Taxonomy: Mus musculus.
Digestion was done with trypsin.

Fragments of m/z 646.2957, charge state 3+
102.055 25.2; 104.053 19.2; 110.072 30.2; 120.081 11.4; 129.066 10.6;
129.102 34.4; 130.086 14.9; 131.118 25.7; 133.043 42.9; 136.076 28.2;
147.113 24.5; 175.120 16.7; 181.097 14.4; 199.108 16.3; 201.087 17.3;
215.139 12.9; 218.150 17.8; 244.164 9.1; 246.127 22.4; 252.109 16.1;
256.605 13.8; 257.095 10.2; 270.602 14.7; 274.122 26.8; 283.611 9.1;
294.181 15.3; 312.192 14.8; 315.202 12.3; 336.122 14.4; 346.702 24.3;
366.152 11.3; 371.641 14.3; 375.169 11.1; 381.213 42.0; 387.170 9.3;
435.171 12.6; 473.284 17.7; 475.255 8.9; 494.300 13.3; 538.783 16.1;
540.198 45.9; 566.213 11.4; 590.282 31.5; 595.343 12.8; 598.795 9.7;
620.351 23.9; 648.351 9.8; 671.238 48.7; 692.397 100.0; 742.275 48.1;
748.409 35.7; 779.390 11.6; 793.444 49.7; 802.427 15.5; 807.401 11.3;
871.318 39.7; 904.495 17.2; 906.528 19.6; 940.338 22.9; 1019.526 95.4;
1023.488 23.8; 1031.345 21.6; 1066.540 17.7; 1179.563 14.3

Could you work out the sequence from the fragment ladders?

For the precursor at m/z 646.2957 in charge state 3+, the neutral mass is 1935.865 Da.

y-ion ladder, read starting at the C-terminus, from H2O plus a proton (19.018):
y1 147.113: +128.095 = K
y2 218.150: +71.037 = A
y3 381.213: +163.063 = Y
y4 494.300: +113.087 = L/I
y5 595.343: +101.043 = T
y6 692.397: +97.054 = P
y7 793.444: +101.047 = T
y8 906.528: +113.084 = L/I
From: last y ion; to: whole peptide (MH+); difference: 1030.34 = a stretch of undetermined residues

Starting from a proton (1.007), the b series reads from the N-terminus:
b2 252.109: +251.102 = perhaps H + N (order unknown)
b3 366.152: +114.043 = N
b ion 540.198: +174.046 = a mass that would fit S + S
b ion 671.238: +131.040 = M
b ion 742.275: +71.037 = A
b ion 871.318: +129.043 = E
b ion 1031.345: +160.027 = C(+57.02)

Combined: [251.102]N[174.046]MAEC(cam)LTPTLYAK. These steps give only the mass of each gap. L stands for leucine or isoleucine, which have the same mass.

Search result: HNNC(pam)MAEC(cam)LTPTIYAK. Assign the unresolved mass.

HN accounts for the 251.102 gap (calc. 251.102).
C(pam) accounts for the 174.046 gap (calc. 174.046).
Total: 1935.864 Da calculated, 1935.865 Da from the precursor.

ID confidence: high
Fragment ions: 147.11 y1, 218.15 y2, 381.21 y3, 494.30 y4, 595.34 y5, 692.40 y6, 346.70 y6^2, 793.44 y7, 906.53 y8, 252.11 b2, 366.15 b3, 540.20 b4, 270.60 b4^2, 671.24 b5, 336.12 b5^2, 742.28 b6, 371.64 b6^2, 871.32 b7, 1031.35 b8, 129.10 y1-H2O, 130.09 y1-NH3, 181.10 internal TP-H2O, 199.11 internal TP, 201.09 internal AE, 215.14 internal LT, 246.13 internal C(cam)L-CO, 274.12 internal C(cam)L, 294.18 internal LTP-H2O, 312.19 internal LTP, 375.17 internal C(cam)LT, 475.26 internal PTIY, 102.06 Imm-E, 104.05 Imm-M, 110.07 Imm-H, 133.04 Imm-C(cam), 136.08 Imm-Y